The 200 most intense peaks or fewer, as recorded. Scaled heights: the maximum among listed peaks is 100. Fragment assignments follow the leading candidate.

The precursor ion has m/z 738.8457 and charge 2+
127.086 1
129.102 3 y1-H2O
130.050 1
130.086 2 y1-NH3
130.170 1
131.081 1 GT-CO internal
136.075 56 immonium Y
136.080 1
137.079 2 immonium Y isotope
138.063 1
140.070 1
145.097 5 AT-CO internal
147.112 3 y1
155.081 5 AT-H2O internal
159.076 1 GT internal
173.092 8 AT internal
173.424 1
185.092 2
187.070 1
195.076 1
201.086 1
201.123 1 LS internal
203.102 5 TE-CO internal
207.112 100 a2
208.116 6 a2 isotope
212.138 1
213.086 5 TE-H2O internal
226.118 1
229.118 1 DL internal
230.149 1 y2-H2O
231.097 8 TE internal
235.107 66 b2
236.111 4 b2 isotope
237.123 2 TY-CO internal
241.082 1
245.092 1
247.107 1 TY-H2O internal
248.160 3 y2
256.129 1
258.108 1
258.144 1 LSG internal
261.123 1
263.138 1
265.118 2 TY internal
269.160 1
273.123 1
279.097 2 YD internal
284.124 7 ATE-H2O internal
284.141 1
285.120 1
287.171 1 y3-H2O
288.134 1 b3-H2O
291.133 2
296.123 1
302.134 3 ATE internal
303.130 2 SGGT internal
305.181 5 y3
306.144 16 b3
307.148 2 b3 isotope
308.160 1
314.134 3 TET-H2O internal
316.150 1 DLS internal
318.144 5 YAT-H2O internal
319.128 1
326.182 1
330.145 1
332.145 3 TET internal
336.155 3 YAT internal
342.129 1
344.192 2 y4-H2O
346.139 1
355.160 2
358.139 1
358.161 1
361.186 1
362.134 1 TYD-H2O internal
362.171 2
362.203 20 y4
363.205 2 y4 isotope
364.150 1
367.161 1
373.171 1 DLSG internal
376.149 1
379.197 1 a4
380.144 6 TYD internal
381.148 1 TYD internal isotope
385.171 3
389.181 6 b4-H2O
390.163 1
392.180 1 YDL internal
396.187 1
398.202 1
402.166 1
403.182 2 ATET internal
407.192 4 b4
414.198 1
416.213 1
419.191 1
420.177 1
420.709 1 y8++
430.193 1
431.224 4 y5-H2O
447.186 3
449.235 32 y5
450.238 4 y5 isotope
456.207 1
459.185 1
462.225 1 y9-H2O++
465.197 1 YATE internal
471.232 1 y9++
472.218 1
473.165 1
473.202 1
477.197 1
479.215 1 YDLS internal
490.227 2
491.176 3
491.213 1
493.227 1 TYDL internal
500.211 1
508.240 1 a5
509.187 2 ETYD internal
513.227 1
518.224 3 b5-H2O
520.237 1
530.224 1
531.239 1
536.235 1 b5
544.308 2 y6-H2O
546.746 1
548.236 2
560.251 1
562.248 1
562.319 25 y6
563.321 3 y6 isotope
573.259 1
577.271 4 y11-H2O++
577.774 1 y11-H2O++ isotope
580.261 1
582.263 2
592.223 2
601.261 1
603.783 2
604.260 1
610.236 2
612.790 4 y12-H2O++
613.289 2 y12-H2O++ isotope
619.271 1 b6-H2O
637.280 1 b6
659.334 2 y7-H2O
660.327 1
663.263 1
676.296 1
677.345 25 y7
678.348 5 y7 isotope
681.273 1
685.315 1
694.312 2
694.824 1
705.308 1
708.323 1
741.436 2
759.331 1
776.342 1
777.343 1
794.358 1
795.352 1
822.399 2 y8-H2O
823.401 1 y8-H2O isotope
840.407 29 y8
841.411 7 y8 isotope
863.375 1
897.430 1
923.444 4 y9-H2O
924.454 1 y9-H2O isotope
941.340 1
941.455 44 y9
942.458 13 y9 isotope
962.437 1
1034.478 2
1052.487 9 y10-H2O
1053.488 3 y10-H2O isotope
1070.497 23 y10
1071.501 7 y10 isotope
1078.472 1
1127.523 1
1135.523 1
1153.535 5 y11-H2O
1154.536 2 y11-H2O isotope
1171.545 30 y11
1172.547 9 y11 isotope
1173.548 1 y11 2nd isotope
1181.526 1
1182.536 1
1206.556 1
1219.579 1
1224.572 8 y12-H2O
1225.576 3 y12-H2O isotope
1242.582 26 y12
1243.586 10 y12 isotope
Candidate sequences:
  AYATETYDLSGGTK (99%)
Share of listed intensity explained: 88% | Cleavages seen: 12 of 13 | Precursor neutral mass: 1475.677 Da | Termini: one end was not made by the enzyme

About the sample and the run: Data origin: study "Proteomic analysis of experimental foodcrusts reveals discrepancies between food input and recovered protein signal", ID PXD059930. The protein sample was treated with trypsin for digestion. The fragmentation method was HCD, and the measurements were made on Orbitrap Fusion.